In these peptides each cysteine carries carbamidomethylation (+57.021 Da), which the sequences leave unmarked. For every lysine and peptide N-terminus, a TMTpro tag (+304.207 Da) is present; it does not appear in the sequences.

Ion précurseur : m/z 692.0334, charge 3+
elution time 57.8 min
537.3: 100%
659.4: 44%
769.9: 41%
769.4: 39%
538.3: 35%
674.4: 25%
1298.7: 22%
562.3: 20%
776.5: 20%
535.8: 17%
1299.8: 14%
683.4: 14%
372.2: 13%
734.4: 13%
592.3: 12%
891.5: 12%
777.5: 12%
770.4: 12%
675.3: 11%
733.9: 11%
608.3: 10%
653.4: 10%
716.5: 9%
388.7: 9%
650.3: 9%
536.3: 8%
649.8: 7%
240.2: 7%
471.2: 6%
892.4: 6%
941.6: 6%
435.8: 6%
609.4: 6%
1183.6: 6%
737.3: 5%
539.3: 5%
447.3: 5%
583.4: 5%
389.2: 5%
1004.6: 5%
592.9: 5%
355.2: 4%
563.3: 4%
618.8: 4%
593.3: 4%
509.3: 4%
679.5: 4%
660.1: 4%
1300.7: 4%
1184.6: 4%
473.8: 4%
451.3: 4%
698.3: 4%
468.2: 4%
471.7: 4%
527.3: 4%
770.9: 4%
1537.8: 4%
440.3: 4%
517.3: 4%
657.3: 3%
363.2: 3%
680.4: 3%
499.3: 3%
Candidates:
#1 AADPGPGAELDPAAPPPAR - 0.99
Monoisotopic mass: 2073.0816 Da; Mass error: -1.5 ppm; Cleavages seen: 11 of 18; Protein's organism: Homo sapiens; Order not fixed by the main ion series: A1-A2, P6-E9, P16-R19
What each peak is: y8++ 388.7 | y4+ 440.3 | b2+ 447.3 | b9++ 535.8 | y5+ 537.3 | y5+ iso1 538.3 | b3+ 562.3 | b3+ iso1 563.3 | b10-H2O++ 583.4 | b10++ 592.3 | y6+ 608.3 | b11++ 650.3 | b4+ 659.4 | y7+ 679.5 | b5+ 716.5 | b13++ 734.4 | b14++ 769.4 | y8+ 776.5 | y8+ iso1 777.5 | y9+ 891.5 | y9+ iso1 892.4 | y10+ 1004.6 | b10+ 1183.6 | b10+ iso1 1184.6 | b11+ 1298.7 | b11+ iso1 1299.8 | b14+ 1537.8

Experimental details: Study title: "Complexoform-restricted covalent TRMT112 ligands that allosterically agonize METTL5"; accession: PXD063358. Origin (species): Homo sapiens. Sample details: strain: Ramos; material: cells; extract: streptavidin enrichment of probe-labelled proteins (protein-directed ABPP); method: TMT multiplex, MS3, Orbitrap; multiplexed conditions: DMSO or competitors FWG-1A, FWG-1B, FWG-2A, FWG-2B (50 µM, 3 h) followed by alkyne probes FWG-3A, FWG-3B, FWG-4A, FWG-4B (10 µM, 1 h); fraction: 03. Peptides were produced with trypsin as the protease. Fragmentation type: CID. Fragment tolerance: 0.5 m/z.